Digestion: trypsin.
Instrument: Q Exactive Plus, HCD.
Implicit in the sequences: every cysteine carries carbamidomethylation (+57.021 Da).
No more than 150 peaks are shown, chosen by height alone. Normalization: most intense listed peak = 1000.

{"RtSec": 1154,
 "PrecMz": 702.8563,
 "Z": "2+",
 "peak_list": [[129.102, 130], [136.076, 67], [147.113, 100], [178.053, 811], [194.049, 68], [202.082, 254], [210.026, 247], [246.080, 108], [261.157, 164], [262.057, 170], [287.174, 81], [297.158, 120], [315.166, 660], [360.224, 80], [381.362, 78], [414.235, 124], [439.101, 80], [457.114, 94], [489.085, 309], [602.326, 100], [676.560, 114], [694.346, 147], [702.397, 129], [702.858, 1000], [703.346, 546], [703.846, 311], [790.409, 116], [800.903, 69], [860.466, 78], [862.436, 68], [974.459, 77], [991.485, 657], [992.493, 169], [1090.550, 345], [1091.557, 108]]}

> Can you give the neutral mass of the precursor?
Using (m/z − 1.00728) × 2, the mass is 1403.698 Da.

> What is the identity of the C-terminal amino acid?
The residue is lysine (K).

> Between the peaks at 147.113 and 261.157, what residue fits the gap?
The difference is 114.044, which corresponds to asparagine (N), residue mass 114.043.

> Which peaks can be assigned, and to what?
129.102	y(1)-18
147.113	y(1)
202.082	b(2)
261.157	y(2)
287.174	a(3)
297.158	b(3)-18
315.166	b(3)
360.224	y(3)
414.235	b(4)
602.326	y(5)
694.346	parent-17^2
702.858	parent^2
790.409	y(7)
974.459	y(9)-17
991.485	y(9)
992.493	y(9) 13C
1090.550	y(10)
1091.557	y(10) 13C

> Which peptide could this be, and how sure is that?
1. NSLVNSTSNQVNK | 0.99